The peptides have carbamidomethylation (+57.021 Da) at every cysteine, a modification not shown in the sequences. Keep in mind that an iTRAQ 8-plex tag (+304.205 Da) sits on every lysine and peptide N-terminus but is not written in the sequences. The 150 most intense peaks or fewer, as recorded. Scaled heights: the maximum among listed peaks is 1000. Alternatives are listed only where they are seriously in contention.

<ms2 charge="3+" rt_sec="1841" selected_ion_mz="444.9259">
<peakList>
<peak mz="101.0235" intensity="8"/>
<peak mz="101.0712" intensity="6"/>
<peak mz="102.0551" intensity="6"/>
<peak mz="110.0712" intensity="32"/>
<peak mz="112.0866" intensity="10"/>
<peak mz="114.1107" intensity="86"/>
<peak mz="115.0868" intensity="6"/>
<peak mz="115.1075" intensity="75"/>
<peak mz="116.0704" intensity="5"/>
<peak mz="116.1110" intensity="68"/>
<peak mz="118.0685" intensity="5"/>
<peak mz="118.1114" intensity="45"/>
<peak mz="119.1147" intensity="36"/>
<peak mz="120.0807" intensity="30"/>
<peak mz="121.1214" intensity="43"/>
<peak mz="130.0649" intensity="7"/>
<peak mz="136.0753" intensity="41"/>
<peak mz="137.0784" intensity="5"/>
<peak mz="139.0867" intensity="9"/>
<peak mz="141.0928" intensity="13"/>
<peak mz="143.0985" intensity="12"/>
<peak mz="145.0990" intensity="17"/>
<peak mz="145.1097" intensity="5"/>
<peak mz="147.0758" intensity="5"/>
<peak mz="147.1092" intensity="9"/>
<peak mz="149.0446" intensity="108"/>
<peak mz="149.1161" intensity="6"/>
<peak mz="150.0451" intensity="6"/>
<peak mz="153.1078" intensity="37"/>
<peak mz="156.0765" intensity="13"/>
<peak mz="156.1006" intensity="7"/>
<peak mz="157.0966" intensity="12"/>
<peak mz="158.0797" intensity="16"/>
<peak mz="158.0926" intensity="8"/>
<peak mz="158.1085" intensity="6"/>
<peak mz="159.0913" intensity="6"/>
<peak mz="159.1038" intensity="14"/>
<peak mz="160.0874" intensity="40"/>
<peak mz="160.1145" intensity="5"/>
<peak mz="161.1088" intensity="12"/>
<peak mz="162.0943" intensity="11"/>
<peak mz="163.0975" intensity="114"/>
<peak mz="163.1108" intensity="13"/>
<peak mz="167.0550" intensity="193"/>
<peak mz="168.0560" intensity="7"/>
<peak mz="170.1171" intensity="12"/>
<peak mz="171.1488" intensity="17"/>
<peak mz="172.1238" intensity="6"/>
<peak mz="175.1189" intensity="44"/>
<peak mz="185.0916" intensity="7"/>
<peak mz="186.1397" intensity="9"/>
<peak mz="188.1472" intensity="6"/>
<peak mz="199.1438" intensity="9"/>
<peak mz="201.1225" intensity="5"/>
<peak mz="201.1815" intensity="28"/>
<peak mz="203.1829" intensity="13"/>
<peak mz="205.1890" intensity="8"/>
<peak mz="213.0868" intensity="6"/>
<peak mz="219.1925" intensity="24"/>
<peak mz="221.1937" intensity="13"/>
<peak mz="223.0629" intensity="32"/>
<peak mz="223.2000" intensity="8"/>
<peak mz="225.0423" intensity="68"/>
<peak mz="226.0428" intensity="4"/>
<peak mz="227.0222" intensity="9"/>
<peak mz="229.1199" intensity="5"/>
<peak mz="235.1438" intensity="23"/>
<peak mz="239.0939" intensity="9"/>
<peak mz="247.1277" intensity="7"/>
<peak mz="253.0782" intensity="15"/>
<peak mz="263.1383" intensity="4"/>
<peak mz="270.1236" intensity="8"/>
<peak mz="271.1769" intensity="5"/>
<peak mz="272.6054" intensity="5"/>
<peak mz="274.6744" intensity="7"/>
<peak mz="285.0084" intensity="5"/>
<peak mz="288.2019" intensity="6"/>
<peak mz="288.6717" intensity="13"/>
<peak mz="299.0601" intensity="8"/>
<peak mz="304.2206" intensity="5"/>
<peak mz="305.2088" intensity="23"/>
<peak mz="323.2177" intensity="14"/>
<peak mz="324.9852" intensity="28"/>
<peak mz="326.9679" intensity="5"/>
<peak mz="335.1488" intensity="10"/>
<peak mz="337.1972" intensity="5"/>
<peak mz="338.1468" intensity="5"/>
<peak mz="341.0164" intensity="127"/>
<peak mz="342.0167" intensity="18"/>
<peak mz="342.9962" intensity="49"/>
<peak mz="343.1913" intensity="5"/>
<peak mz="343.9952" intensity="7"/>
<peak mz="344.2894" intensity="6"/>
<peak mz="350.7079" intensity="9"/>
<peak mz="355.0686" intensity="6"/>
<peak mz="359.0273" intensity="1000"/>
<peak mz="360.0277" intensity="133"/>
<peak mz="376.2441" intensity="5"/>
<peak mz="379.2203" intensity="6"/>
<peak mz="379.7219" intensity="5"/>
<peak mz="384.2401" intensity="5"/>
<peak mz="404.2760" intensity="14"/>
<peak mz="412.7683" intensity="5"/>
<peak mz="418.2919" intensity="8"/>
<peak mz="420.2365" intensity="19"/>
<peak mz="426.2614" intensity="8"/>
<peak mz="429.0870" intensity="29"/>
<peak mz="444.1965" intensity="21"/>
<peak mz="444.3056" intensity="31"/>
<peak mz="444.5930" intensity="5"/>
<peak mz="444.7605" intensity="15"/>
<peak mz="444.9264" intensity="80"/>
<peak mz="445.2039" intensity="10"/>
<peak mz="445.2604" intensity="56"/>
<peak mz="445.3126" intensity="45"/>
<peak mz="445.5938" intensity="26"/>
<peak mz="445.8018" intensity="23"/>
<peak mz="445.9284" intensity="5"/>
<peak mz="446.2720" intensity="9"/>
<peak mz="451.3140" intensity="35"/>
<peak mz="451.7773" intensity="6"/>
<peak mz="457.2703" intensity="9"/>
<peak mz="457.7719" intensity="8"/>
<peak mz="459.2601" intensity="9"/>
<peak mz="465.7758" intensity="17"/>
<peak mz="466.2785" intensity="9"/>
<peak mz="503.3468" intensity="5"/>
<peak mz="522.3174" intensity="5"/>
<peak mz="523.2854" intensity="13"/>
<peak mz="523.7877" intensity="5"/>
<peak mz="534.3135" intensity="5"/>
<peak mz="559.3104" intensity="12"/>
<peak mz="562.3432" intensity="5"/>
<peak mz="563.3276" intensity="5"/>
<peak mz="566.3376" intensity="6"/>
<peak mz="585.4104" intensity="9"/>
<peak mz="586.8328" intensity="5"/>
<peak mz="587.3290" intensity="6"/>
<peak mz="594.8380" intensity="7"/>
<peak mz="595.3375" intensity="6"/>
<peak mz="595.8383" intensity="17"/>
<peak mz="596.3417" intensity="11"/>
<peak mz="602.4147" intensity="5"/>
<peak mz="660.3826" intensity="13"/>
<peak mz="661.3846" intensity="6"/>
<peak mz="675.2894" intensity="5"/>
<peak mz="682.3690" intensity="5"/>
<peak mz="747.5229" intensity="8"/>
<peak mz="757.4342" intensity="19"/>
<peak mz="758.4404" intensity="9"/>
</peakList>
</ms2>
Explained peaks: immonium Q (101.0712); immonium R-NH3 (112.0866); reporter ion (114.1107); reporter ion (115.1075); reporter ion (116.1110); reporter ion (118.1114); reporter ion (119.1147); reporter ion (121.1214); y(1)-NH3 (158.0926); y(1) (175.1189); y(2)-NH3 (271.1769); y(2) (288.2019); b(2) 2+ (288.6717); whole tag (305.2088); b(3) 2+ (337.1972); y(6) 2+ (379.2203); y(6) 2+ isotope (379.7219); b(1) (420.2365); prec 3+ (444.9264); prec 3+ isotope (445.2604); prec 3+ 2nd isotope (445.5938); prec 3+ 3rd isotope (445.9284); y(7) 2+ (457.2703); y(7) 2+ isotope (457.7719); b(5) 2+ (459.2601); b(6) 2+ (523.2854); b(6) 2+ isotope (523.7877); b(2)-NH3 (559.3104); y(4) (563.3276); y(5) (660.3826); y(5) isotope (661.3846); y(6) (757.4342); y(6) isotope (758.4404)
Best match: DRPPFQLR
Confidence: strong
Calculated mass: 1331.7617 Da; Matched intensity: 20%; Bonds covered: 7 of 7; Stretches of unproven order: none

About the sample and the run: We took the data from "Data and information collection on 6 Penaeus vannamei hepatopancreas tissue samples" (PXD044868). Biological source: Penaeus vannamei. Sample details: material: hepatopancreas; treatment: white spot syndrome virus infection; time: 12 h post infection. The proteins had been digested by trypsin. MS/MS acquired on Q Exactive HF.